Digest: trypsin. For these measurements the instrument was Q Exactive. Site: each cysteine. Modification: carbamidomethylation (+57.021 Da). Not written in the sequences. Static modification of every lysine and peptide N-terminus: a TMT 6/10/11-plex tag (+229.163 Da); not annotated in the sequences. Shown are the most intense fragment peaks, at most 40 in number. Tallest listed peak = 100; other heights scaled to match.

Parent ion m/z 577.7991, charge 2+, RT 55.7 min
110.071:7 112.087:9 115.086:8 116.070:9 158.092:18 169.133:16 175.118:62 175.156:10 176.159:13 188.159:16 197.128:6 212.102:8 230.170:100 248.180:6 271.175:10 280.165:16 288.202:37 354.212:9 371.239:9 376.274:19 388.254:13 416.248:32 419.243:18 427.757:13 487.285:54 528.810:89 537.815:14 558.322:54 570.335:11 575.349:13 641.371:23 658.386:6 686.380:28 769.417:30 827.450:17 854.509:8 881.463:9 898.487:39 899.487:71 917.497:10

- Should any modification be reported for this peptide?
  Yes, it bears phosphorylation on T5.

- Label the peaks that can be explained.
  175.118 y(1), 288.202 y(2), 416.248 b(1), 487.285 b(2), 558.322 b(3), 686.380 b(4), 158.092 y(1)-NH3, 271.175 y(2)-NH3, 371.239 y(3)-H3PO4, 570.335 y(5)-H3PO4, 641.371 y(6)-H3PO4, 769.417 b(5)-H3PO4, 388.254 a(1), 658.386 a(4), 528.810 p-H3PO4²⁺, 112.087 R-NH3 immonium, 230.170 cleaved tag

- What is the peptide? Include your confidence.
  WAAQT(+79.97)IR
Posterior probability: 99%

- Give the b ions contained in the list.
  b1, b2, b3 and b4.

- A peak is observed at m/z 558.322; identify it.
  What appears at m/z 558.322 is b(3), namely the first 3 residues (WAA), charge 1+.

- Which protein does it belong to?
  Unconventional myosin-Ic (MYO1C, O00159), residues 782 to 788.

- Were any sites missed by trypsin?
  Zero.